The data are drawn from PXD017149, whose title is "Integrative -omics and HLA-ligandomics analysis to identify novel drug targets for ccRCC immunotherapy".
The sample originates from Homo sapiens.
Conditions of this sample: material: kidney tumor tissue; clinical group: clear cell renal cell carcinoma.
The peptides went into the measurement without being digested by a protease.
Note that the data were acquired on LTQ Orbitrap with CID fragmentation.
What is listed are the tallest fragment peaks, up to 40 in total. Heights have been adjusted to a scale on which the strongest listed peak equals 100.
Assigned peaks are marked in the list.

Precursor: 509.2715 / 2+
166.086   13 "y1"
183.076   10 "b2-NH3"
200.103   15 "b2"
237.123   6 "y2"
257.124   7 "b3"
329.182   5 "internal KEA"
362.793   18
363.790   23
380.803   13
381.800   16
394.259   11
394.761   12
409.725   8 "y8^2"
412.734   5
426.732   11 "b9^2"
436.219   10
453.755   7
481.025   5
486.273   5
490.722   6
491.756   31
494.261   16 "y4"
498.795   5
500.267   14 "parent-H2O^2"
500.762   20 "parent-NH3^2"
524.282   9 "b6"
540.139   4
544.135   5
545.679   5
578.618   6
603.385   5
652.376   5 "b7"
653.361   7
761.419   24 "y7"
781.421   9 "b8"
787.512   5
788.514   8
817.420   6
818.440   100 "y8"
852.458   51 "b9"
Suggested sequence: AQGPGLKEAF (confident, 99%)
Modified residues: none
Formula: C46H72N12O14
Calculated mass: 1016.5291 Da
Share of listed intensity explained: 60%
Backbone bonds with an ion: 6 of 9
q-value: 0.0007
Protein match: Filamin-B (FLNB, O75369)
Residues: 1333-1342
Species: Homo sapiens
Stretches of unproven order: A1-Q2, P4-L6